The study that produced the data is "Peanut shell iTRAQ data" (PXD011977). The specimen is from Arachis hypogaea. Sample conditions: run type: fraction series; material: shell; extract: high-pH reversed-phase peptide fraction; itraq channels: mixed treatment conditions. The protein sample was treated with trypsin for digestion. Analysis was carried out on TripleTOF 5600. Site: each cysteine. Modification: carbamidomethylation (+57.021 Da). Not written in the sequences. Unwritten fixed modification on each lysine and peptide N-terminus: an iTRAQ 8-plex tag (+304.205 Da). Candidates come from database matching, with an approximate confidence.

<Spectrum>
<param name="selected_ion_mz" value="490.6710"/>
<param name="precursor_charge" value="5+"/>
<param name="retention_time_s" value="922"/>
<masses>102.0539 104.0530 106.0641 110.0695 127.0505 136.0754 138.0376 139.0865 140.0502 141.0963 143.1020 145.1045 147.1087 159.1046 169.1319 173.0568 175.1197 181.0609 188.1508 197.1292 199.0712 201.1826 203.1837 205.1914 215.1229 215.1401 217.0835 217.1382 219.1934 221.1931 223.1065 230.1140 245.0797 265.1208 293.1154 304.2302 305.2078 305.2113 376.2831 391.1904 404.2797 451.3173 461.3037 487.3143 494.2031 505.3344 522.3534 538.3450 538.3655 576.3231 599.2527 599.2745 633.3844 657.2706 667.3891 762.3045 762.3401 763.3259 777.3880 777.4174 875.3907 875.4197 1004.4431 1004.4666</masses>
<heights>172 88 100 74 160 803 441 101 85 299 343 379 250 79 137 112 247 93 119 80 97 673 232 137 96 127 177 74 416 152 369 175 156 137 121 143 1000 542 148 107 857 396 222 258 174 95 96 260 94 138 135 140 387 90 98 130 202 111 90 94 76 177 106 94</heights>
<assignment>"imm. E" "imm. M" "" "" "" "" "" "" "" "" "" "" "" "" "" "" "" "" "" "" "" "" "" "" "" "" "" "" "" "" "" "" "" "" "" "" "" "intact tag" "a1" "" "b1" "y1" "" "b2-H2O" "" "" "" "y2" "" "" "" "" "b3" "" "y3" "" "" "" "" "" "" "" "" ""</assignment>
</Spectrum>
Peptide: VTQIMNDKDEESK
Posterior probability: 99%
Also possible: n/a
Modified residues: only the fixed ones
Molecular formula: C83[13C]21H177N26[15N]3O35S
Monoisotopic mass: 2448.3298 Da
Intensity explained: 23%
Cleavages seen: 5 of 12
Measured neutral mass: 2448.319 Da
Order taken from the database: T2-Q3, I4-E10